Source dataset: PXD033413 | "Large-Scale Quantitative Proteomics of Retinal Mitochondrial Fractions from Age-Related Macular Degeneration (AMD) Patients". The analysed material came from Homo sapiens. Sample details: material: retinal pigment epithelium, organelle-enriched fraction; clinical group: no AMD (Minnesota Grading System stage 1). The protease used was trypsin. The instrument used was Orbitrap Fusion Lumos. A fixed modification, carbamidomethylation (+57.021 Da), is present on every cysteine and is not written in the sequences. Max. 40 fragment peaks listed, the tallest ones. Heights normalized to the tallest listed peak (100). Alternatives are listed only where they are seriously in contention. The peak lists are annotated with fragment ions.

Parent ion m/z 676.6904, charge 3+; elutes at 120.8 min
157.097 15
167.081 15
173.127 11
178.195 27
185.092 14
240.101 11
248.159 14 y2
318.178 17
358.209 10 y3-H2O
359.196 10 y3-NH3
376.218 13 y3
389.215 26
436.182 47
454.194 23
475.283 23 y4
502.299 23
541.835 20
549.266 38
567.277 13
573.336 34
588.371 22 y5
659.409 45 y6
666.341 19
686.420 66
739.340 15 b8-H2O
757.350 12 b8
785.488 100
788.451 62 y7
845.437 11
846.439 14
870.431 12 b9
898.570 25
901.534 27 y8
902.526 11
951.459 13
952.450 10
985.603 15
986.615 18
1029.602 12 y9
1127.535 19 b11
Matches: {"EGLGQGQSLEQLEALVQTK": 0.99}
PTMs: none
Formula: C86H146N24O32
Error: -2.0 ppm
Intensity explained: 32%
Measured neutral mass: 2027.049 Da